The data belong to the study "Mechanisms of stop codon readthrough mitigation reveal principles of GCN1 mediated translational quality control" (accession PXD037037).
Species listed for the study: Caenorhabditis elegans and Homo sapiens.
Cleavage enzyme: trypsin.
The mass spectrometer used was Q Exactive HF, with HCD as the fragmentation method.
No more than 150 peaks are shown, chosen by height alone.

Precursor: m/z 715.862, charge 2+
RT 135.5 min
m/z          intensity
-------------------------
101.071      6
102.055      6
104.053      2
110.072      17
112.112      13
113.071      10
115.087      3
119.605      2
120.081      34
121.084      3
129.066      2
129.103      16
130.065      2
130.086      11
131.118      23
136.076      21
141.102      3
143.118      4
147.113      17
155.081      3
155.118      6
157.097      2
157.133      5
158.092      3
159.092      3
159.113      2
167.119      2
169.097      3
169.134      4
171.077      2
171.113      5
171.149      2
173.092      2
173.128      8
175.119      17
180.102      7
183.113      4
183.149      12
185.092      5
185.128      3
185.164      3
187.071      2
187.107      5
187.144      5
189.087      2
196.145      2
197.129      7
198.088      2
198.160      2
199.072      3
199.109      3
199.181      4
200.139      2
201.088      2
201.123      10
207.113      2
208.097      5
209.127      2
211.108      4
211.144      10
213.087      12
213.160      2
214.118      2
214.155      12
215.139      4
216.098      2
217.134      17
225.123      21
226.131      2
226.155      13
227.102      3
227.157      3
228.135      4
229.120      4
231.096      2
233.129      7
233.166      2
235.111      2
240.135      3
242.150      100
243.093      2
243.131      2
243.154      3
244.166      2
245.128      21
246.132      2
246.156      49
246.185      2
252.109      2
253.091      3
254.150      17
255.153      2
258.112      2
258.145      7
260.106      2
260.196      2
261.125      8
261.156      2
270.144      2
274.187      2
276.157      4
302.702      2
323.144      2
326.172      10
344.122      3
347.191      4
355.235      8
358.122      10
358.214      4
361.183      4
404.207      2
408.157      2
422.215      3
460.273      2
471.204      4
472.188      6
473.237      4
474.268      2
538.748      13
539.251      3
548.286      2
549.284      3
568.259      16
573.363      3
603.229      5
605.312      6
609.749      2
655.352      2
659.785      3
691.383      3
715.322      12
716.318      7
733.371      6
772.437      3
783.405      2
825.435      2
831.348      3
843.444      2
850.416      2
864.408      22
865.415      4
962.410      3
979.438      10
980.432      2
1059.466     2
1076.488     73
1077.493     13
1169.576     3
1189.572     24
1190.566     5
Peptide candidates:
  IQLPDMQMIDAR - 99%
Calculated monoisotopic mass: 1429.7058 Da; Explained intensity: 46%; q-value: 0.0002; Source protein: Protein unc-112 (unc-112, Q18685); Protein's organism: Caenorhabditis elegans; Order not fixed by the main ion series: I1-Q2
Fragment annotation:
242.15	b(2)
1076.49	y(9)
246.16	y(2)
1189.57	y(10)
864.41	y(7)
225.12	b(2)-NH3
175.12	y(1)
1077.49	y(9) isotope
538.75	y(9)++
213.09	int. PD
183.15	int. LP-CO
214.16	a(2)
326.17	int. LPD
979.44	y(8)
211.14	int. LP
201.12	int. ID-CO
355.24	b(3)
605.31	y(5)
472.19	int. PDMQ
101.07	Imm-Q
733.37	y(6)
185.09	int. PD-CO
1190.57	y(10) isotope
603.23	int. PDMQM
361.18	y(3)
865.42	y(7) isotope
229.12	int. ID
243.15	b(2) isotope
539.25	y(9)++ isotope
158.09	y(1)-NH3
962.41	y(8)-NH3
260.11	int. MQ
474.27	y(4)
187.07	int. DA
1059.47	y(9)-NH3
104.05	Imm-M